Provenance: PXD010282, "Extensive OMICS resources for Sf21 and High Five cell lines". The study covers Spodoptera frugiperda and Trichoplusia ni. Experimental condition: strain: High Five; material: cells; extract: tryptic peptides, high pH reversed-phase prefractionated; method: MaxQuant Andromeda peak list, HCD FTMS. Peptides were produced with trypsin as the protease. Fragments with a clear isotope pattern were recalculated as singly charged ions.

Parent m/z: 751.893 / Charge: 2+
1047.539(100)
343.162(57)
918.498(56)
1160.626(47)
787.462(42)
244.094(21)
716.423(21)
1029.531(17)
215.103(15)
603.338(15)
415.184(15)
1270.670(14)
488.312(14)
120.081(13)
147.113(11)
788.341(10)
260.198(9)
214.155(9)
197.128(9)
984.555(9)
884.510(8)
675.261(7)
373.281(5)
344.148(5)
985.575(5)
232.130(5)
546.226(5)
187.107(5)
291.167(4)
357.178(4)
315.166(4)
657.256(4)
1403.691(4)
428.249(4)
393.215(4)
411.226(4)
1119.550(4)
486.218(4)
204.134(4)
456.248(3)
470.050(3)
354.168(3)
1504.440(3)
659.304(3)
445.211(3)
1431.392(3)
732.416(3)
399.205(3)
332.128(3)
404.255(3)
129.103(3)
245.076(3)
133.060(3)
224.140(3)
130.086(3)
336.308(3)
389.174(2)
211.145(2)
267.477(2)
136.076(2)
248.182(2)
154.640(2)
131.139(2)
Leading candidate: VDQIEMALDDIIK
Certainty: confident
Molecular formula: C65H111N15O23S
Calculated mass: 1501.7698 Da
Explained intensity: 77%
Bond coverage: 12 of 12
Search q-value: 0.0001
Precursor neutral mass: 1501.771 Da
Ions assigned: 1047.54 is y9, 343.16 is b3, 918.50 is y8, 1160.63 is y10, 787.46 is y7, 244.09 is int(DQ), 716.42 is y6, 1029.53 is y9-H2O, 215.10 is b2, 603.34 is y5, 415.18 is int(ALDD), 1270.67 is y11-H2O, 488.31 is y4, 147.11 is y1, 260.20 is y2, 373.28 is y3, 344.15 is int(LDD), 187.11 is a2, 357.18 is int(DQI), 315.17 is a3, 1403.69 is y12, 428.25 is a4, 486.22 is int(DQIE), 456.25 is b4, 445.21 is int(IEMA), 332.13 is int(EMA), 129.10 is y1-H2O, 130.09 is y1-NH3